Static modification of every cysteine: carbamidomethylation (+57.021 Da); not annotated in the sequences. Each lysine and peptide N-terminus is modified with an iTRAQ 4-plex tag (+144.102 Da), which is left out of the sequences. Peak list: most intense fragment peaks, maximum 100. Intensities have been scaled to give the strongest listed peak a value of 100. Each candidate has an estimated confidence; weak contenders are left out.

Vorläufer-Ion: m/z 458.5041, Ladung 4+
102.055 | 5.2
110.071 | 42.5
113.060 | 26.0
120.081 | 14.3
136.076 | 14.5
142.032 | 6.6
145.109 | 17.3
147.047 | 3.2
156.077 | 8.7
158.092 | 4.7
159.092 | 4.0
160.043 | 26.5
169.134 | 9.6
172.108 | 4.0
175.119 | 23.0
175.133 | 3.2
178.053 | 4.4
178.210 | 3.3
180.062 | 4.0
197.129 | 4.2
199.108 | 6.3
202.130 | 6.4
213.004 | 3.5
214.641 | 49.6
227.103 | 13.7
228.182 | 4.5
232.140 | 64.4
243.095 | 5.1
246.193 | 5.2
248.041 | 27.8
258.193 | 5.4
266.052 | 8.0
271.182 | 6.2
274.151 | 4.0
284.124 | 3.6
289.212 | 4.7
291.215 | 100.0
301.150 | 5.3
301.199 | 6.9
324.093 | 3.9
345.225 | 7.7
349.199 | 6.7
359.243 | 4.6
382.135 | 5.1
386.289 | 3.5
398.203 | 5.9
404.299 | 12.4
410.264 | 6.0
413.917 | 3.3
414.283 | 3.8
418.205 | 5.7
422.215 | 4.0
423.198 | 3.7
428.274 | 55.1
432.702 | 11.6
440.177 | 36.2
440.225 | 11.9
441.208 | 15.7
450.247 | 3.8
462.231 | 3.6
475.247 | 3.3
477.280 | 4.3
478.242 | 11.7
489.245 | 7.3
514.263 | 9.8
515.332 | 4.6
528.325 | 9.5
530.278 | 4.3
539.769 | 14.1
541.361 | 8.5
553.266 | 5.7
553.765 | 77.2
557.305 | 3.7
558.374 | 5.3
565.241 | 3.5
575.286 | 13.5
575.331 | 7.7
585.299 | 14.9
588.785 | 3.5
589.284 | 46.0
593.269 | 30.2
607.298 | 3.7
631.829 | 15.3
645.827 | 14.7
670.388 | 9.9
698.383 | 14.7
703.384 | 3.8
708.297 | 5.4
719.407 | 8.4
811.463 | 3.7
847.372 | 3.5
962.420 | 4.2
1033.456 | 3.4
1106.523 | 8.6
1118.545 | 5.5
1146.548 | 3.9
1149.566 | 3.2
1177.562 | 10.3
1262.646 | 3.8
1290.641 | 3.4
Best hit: GFEDDRIEALLHK
Estimated confidence: firm
Alternative assignments: none in contention
Modifications: only the fixed ones
Intensity explained: 48%
Backbone bonds with an ion: 12 of 12
Organism: Mus musculus
Observed mass: 1829.987 Da
Peaks accounted for: y(1) +K (291.22); y(2) +H (428.27); y(2)^2 (214.64); y(3) +L (541.36); y(3)^2 (271.18); b(1) +G (202.13); b(2) +F (349.20); b(3) +E (478.24); b(4) +D (593.27); b(5) +D (708.30); b(6)^2 +R (432.70); b(7)^2 +I (489.25); b(8) +E (1106.52); b(8)^2 (553.77); b(9) +A (1177.56); b(9)^2 (589.28); b(10) +L (1290.64); b(10)^2 (645.83); b(12)^3 +LH (514.26); y(2)-H2O (410.26); b(6)-NH3 (847.37); a(3) (450.25); a(9) (1149.57); a(10) (1262.65); immonium E (102.06); immonium H (110.07); immonium F (120.08); tag ion (145.11)

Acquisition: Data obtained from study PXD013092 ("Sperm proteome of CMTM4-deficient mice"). The sample was prepared from Mus musculus. Conditions of this sample: material: sperm; itraq mix: Cmtm4 knockout and wild type. Peptides were generated by digestion with trypsin. Note that the instrument was Q Exactive.